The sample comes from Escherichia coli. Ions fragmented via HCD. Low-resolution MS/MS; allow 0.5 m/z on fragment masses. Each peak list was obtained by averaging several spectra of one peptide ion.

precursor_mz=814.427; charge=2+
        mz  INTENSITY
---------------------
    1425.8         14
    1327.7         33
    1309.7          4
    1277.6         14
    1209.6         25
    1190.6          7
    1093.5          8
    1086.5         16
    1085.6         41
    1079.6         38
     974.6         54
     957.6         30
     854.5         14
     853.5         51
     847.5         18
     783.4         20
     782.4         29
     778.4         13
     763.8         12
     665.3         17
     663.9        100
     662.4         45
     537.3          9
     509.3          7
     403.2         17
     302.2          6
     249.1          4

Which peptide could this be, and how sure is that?
TTVSHQQALLEC(+57.02)LK (very strong, 99%)

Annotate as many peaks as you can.
663.9 y_11 2+, 974.6 y_8, 853.5 b_8, 662.4 y_5, 1085.6 y_9-NH3, 1079.6 b_10, 957.6 y_8-NH3, 782.4 b_7, 403.2 y_3-NH3, 1086.5 y_9-NH3 isotope, 1425.8 y_12, 854.5 b_8 isotope, 763.8 y_13 2+, 509.3 b_5-NH3, 1190.6 b_11-H2O, 302.2 b_3, 1309.7 y_11-NH3